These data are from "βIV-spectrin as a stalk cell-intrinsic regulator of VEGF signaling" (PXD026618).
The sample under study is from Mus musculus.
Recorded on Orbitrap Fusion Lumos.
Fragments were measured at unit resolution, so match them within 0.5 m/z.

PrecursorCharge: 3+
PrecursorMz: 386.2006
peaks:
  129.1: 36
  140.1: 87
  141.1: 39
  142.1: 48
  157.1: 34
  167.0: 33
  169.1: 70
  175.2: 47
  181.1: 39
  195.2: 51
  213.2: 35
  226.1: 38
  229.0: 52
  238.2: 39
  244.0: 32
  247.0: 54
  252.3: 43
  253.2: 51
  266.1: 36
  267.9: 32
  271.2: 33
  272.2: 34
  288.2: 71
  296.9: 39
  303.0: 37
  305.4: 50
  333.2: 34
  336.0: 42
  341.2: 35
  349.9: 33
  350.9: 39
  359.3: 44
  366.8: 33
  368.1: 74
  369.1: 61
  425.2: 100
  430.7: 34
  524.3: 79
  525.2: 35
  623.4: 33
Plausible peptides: {"TPAS(ph)PVVHIR": "75%", "T(ph)PASPVVHIR": "25%"}
Localization is not certain.
Protein match: Heterogeneous nuclear ribonucleoprotein L (Hnrnpl, Q8R081); Organism: Mus musculus; Observed mass: 1155.580 Da
Interpreted peaks (first sequence):
175.2 y1
288.2 y2
425.2 y3
524.3 y4
623.4 y5
366.8 b7^2
525.2 y4+i